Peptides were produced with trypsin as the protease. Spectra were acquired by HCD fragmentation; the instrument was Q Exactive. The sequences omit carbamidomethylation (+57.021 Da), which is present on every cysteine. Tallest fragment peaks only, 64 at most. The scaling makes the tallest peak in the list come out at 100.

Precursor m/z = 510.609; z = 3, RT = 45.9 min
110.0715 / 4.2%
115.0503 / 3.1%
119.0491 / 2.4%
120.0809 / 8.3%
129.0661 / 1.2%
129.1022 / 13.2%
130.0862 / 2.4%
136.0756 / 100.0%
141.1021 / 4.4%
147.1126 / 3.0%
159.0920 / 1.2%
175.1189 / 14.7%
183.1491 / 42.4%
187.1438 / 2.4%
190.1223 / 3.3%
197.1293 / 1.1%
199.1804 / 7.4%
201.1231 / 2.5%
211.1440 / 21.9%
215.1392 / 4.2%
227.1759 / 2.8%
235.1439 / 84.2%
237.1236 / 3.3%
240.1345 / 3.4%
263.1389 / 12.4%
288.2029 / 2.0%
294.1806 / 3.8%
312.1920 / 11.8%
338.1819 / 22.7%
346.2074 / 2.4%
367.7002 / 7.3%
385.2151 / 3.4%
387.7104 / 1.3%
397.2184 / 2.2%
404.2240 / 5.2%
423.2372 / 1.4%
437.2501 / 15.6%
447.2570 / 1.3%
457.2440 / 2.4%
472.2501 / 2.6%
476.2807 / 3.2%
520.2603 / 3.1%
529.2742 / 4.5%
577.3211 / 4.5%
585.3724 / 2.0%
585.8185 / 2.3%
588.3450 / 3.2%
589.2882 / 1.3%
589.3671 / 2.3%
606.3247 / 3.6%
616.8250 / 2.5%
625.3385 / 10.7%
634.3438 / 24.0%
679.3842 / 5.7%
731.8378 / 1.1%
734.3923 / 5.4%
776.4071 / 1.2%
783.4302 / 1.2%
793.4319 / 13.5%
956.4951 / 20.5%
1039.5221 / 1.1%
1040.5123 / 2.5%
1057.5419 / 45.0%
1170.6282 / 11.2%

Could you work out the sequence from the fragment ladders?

Precursor (3+) at m/z 510.609: neutral mass 1528.805 Da.

y ladder as read from the C-terminus, with water plus a proton (19.018) as the base:
y1 175.1189: +156.1011 = R
y2 338.1819: +163.0630 = Y
y3 437.2501: +99.0682 = V
y(n) 679.3842: +242.1341 = a gap that may be E + L/I, or K + N (this step gives no order)
y(n) 793.4319: +114.0477 = N
y(n) 956.4951: +163.0632 = Y
y(n) 1057.5419: +101.0468 = T
y(n) 1170.6282: +113.0863 = L/I
How far from the last y ion to MH+? 359.18 = a stretch of undetermined residues

What the steps support is <gap 359.18>LTYN<gap 242.1341>VYR; they leave the rest open. Each L may be isoleucine.

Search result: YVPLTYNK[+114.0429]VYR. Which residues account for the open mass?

359.18 Da is YVP, whose residues add up to 359.185.
242.1341 Da is K[+114.0429], whose residues add up to 242.138.
Whole peptide: calculated 1528.804 Da, measured 1528.805.

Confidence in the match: 99%
What each peak is: [(136.0756, "Y immonium"), (235.1439, "a2"), (1057.5419, "y7"), (183.1491, "PL-CO internal"), (634.3438, "y9++"), (338.1819, "y2"), (211.1440, "PL internal"), (956.4951, "y6"), (437.2501, "y3"), (175.1189, "y1"), (793.4319, "y5"), (263.1389, "b2"), (312.1920, "PLT internal"), (1170.6282, "y8"), (625.3385, "y9-H2O++"), (679.3842, "y4"), (529.2742, "y7++"), (215.1392, "LT internal"), (294.1806, "PLT-H2O internal"), (1040.5123, "y7-NH3"), (187.1438, "LT-CO internal"), (585.8185, "y8++"), (397.2184, "y5++"), (776.4071, "y5-NH3"), (197.1293, "VP internal"), (1039.5221, "y7-H2O")]